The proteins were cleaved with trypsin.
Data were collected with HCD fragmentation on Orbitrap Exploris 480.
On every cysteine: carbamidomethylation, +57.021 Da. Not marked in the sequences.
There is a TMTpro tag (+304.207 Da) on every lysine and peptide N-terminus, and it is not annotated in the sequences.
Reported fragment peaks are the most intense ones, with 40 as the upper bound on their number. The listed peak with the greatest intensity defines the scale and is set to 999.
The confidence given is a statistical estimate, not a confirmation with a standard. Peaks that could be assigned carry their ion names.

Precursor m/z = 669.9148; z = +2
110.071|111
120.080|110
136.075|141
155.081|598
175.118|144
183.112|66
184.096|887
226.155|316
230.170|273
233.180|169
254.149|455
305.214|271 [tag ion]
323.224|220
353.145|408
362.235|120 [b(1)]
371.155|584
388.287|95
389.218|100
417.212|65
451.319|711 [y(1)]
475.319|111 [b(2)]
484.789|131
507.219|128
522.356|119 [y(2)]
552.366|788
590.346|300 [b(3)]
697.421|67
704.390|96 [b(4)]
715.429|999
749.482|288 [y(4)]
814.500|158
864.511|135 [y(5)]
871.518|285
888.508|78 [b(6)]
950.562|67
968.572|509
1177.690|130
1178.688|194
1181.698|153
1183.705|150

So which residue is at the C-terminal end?
That is lysine (K).

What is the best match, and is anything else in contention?
GLN[Deamidated]NLAK (confidence 0.99)